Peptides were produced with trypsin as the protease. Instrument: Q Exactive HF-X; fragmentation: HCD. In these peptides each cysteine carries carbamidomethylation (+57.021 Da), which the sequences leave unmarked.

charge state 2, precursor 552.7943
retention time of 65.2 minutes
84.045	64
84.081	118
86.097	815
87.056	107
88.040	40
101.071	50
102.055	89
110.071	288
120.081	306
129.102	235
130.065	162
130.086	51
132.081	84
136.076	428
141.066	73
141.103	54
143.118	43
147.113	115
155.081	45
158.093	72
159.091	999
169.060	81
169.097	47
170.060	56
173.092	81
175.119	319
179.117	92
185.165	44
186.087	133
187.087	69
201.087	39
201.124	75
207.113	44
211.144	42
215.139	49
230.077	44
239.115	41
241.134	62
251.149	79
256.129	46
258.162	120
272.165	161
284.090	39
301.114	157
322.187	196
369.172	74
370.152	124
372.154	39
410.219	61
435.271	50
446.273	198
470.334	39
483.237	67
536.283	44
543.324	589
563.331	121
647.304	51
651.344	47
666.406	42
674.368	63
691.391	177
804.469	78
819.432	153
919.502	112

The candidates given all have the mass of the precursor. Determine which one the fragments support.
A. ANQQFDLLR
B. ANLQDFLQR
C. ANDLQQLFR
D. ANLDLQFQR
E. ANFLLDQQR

The answer is C.

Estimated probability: 99%
Marked peaks: immonium Q-NH3 (84.045), immonium L/I (86.097), immonium N (87.056), immonium D (88.040), immonium Q (101.071), immonium F (120.081), a2 (158.093), b2-NH3 (169.060), y1 (175.119), b2 (186.087), b3-NH3 (284.090), b3 (301.114), y2 (322.187), y3 (435.271), y4 (563.331), y5-NH3 (674.368), y5 (691.391), y6 (804.469), y7 (919.502)